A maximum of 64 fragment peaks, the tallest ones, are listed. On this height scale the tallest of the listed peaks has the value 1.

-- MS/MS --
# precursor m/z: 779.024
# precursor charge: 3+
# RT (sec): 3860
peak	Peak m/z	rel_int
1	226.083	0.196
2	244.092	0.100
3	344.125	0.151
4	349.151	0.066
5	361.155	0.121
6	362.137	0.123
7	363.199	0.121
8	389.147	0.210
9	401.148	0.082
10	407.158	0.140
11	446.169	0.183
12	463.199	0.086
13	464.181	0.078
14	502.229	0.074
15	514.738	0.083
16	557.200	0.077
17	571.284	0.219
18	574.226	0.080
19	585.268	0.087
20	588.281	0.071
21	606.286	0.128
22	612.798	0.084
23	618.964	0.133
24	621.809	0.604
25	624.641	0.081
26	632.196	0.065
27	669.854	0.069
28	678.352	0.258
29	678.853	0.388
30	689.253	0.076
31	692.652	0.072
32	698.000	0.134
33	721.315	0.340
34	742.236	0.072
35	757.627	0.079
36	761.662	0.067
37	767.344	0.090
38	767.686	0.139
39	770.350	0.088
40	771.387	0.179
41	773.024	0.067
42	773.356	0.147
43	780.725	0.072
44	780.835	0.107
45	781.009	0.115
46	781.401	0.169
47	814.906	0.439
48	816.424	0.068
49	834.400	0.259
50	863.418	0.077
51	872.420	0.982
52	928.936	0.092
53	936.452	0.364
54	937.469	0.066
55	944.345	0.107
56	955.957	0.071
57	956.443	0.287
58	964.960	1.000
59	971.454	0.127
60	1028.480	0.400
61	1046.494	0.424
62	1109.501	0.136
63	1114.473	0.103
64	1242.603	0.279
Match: ENYGQDSWITLGHLDQDSTR - very high, 99%
Modified residues: none
Formula: C99H147N29O37
Monoisotopic mass: 2334.0513 Da
Share of listed intensity explained: 77%
Measured neutral mass: 2334.050 Da
Order taken from the database: E1-N2, Q16-D17, S18-R20
Peak assignments:
y17++ 964.96
y15++ 872.42
y11++ 621.81
y14++ 814.91
y18++ 1046.49
y9 1028.48
y12++ M+1 678.85
y16++ 936.45
y6 721.32
y17-NH3++ 956.44
y11 1242.60
y7 834.40
y12++ 678.35
y10++ 571.28
b3-H2O 389.15
b2-H2O 226.08
b4-H2O 446.17
y13++ 771.39
p-NH3+++ 773.36
b3 407.16
y18+++ 698.00
y5 606.29
y8 971.45
y3 363.20
y6++ 361.16
b2 244.09
y11-H2O++ 612.80
y9++ 514.74
b5-H2O 574.23
b4 464.18
y15-H2O++ 863.42
b6-H2O 689.25
DSWI internal 502.23
y17-H2O++ 955.96
y5-H2O 588.28
p-H2O+++ 773.02
YGQ internal 349.15

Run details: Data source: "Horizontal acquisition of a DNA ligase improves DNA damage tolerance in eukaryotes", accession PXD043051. The sample was prepared from Adineta vaga. Experimental condition: material: whole animal soluble protein extract. Protease for the digest: trypsin. Measurements were performed with timsTOF Pro as the instrument.